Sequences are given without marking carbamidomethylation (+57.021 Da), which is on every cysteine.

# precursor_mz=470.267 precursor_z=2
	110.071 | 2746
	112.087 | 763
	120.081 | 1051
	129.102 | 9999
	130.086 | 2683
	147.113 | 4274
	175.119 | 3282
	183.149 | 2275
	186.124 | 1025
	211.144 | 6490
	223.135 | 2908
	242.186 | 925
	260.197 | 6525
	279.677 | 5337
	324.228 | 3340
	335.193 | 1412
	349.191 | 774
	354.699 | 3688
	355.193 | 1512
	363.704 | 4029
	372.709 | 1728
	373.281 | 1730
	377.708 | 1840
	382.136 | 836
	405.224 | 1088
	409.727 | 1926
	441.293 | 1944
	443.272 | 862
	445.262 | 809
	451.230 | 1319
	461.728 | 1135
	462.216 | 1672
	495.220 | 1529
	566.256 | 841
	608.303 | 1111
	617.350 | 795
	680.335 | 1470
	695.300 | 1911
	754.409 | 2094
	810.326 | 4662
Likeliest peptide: GKHEDLIK (high)
Chemical formula: C41H70N12O13 | Bonds covered: 5 of 7 | Specificity: one end was not made by the enzyme
Peak identities:
110.071  imm(H)
129.102  y1-H2O
130.086  y1-NH3
147.113  y1
186.124  b2
242.186  y2-H2O
260.197  y2
373.281  y3
377.708  y6(2+)
382.136  internal HED
495.220  internal HEDL
617.350  y5
680.335  b6
754.409  y6

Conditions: The protease here was trypsin. The fragmentation method was HCD, and the measurements were made on Orbitrap Exploris 480.